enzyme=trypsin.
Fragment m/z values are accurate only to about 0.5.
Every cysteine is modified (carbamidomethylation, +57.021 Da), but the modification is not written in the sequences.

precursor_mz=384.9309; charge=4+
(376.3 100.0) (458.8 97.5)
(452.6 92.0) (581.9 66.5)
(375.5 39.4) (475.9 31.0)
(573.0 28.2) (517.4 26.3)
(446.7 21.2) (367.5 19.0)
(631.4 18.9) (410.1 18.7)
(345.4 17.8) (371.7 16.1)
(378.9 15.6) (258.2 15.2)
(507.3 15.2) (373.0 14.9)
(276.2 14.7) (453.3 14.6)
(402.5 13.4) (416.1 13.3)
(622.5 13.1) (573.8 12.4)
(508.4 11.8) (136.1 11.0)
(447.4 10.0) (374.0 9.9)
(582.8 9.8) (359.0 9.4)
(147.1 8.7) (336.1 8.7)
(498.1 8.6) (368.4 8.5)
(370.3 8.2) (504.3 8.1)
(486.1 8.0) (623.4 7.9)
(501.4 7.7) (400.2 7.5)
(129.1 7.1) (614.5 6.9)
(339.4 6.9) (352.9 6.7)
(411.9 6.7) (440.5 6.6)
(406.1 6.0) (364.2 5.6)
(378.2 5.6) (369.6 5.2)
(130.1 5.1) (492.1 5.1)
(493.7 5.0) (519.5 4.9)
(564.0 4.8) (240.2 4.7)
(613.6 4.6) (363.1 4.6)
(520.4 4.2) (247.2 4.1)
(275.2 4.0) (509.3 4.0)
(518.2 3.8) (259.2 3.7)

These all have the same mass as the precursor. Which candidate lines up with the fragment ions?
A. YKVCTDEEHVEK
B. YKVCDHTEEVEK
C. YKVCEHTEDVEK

Select B (YKVCDHTEEVEK).

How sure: 99%
Peak identities: 129.1 y1-H2O, 136.1 immonium Y, 147.1 y1, 258.2 y2-H2O, 276.2 y2, 367.5 y6^2+, 375.5 y3, 402.5 b6^2+, 416.1 y10^3+, 452.6 b7^2+, 458.8 y11^3+, 493.7 y8^2+, 504.3 y4, 517.4 b8^2+, 581.9 b9^2+, 622.5 b10-H2O^2+, 631.4 b10^2+